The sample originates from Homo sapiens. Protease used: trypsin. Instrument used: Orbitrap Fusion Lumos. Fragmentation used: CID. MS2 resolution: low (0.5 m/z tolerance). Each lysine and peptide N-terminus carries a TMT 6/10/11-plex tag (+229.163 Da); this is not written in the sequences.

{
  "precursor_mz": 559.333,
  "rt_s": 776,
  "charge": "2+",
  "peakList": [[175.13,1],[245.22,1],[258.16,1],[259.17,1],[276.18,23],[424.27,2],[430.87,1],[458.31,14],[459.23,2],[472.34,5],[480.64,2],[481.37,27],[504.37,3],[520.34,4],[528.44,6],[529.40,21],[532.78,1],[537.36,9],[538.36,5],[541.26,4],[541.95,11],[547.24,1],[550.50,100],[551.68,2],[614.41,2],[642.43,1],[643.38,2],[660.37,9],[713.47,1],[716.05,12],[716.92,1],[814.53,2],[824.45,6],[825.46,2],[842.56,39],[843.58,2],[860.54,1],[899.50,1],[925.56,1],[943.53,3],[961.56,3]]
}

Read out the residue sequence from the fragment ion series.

Since the precursor at m/z 559.333 has charge 2+, its neutral mass is 1116.651 Da.

The y ions, taken from the C-terminus, build up from water plus a proton (19.018):
y1 175.13: +156.11 = R
y2 276.18: +101.05 = T
y4 504.37: +228.19 = possibly D + L/I, or E + V, or M + P, or N + N (order not shown)
y5 660.37: +156.00 = R
Gap between the last y ion and the whole peptide (MH+): 457.29 = possibly D + L/I, or E + V, or M + P, or N + N, after taking off the terminal +229.16 (order not shown)

Reading from the N-terminal end, the b series starts at a proton (1.007):
b2 458.31: +457.30 = possibly D + L/I, or E + V, or M + P, or N + N, after taking off the terminal +229.16 (order not shown)
b4 713.47: +255.16 = possibly R + V (order not shown)
b5 842.56: +129.09 = E
b6 943.53: +100.97 = T
Interval from the last b ion to the full peptide (MH+ less H2O): 156.12 = R

Given the precursor mass, the b ion at 713.47 and the y ion at 504.37 break bonds that are 99.17 apart: V

Result: [457.30 Da]RVETR, incomplete where a mass is shown.

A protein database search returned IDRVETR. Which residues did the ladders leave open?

457.30: (tmt)-ID, 457.274 by calculation
Calculated mass 1116.645 Da; observed 1116.651 Da.

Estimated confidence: very strong
Matched peaks:
mz,ion
175.13,y_1
276.18,y_2
458.31,b_2
459.23,b_2 iso1
472.34,b_6 2+
504.37,y_4
550.50,precursor-H2O 2+
643.38,y_5-NH3
660.37,y_5
713.47,b_4
824.45,b_5-H2O
842.56,b_5
843.58,b_5 iso1
943.53,b_6